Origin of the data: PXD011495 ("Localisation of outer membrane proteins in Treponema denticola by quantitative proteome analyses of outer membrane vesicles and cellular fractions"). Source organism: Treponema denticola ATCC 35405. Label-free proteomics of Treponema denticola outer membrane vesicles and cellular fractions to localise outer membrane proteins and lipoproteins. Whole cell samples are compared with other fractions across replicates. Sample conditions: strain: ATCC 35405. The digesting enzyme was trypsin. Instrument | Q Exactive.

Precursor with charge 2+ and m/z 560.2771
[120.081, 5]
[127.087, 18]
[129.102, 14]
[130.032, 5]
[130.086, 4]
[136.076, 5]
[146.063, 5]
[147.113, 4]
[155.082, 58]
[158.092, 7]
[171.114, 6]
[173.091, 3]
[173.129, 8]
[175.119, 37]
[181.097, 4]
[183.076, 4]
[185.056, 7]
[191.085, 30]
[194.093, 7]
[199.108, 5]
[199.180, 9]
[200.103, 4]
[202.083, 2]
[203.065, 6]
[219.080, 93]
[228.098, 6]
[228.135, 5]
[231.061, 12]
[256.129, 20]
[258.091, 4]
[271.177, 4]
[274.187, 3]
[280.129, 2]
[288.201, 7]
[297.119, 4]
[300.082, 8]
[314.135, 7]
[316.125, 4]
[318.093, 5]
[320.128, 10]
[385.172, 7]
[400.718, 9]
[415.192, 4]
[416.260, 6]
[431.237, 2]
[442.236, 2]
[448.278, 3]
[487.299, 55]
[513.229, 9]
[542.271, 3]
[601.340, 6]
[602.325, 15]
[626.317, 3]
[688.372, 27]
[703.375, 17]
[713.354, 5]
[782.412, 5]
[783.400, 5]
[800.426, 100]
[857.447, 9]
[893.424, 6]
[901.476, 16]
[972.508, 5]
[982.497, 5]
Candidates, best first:
1. M[Oxidation]ATPTDAQIR | high
Error: +0.6 ppm; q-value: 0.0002; Organism: Treponema denticola; Neutral mass: 1118.540 Da
Peak identities: 175.12 y1+; 288.20 y2+; 416.26 y3+; 487.30 y4+; 602.33 y5+; 703.38 y6+; 800.43 y7+; 400.72 y7++; 901.48 y8+; 972.51 y9+; 219.08 b2+; 320.13 b3+; 158.09 y1-NH3+; 271.18 y2-NH3+; 782.41 y7-H2O+; 783.40 y7-NH3+; 442.24 y8-H2O++; 155.08 b2-CH4SO+; 256.13 b3-CH4SO+; 191.09 a2+; 171.11 int TP-CO; 173.09 int AT; 181.10 int TP-H2O; 199.11 int TP; 200.10 int AQ; 314.14 int PTD; 385.17 int PTDA; 513.23 int PTDAQ; 626.32 int PTDAQI